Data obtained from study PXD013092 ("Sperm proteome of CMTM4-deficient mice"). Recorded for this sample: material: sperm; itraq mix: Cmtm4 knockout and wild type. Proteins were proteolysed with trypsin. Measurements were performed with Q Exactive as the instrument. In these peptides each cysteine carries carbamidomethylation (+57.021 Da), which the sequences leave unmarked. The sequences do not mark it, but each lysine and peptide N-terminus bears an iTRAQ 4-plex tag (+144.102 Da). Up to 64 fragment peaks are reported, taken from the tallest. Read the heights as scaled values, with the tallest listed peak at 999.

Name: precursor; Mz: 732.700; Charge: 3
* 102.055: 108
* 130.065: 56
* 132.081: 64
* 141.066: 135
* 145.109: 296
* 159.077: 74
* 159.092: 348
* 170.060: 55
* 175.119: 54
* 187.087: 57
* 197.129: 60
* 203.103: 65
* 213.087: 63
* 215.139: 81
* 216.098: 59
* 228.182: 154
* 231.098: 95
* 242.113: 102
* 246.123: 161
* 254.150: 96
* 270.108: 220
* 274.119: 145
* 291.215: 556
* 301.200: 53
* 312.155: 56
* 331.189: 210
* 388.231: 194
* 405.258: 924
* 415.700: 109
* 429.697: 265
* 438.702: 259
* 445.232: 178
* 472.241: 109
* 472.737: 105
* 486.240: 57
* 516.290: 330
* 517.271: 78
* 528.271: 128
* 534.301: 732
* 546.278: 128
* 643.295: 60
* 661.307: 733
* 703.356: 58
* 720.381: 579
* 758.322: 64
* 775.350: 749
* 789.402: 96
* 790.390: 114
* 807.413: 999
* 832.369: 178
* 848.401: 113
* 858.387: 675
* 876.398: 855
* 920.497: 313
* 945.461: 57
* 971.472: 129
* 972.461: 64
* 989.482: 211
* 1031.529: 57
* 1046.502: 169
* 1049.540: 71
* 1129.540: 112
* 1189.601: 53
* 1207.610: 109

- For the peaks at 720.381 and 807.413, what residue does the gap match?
  With a residue mass of 87.032, serine (S) matches the gap of 87.032.

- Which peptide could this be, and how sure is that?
  WNTDNTLGTEISWENK 99%

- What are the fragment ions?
  102.055 [immonium E]; 141.066 [int GT-H2O]; 145.109 [intact tag]; 159.077 [int GT]; 159.092 [immonium W]; 197.129 [int TL-H2O]; 203.103 [int TE-CO]; 213.087 [int TE-H2O]; 215.139 [int TL]; 216.098 [int NT]; 231.098 [int TE]; 246.123 [int SW-CO]; 274.119 [int SW]; 291.215 [y1]; 331.189 [b1]; 388.231 [y2-NH3]; 405.258 [y2]; 445.232 [b2]; 516.290 [y3-H2O]; 517.271 [y3-NH3]; 528.271 [b3-H2O]; 534.301 [y3]; 546.278 [b3]; 643.295 [b4-H2O]; 661.307 [b4]; 703.356 [y4-NH3]; 720.381 [y4]; 758.322 [b5-NH3]; 775.350 [b5]; 789.402 [y5-H2O]; 790.390 [y5-NH3]; 807.413 [y5]; 848.401 [a6]; 858.387 [b6-H2O]; 876.398 [b6]; 920.497 [y6]; 971.472 [b7-H2O]; 972.461 [b7-NH3]; 989.482 [b7]; 1031.529 [y7-H2O]; 1046.502 [b8]; 1049.540 [y7]; 1129.540 [b9-H2O]; 1189.601 [y9-H2O]; 1207.610 [y9]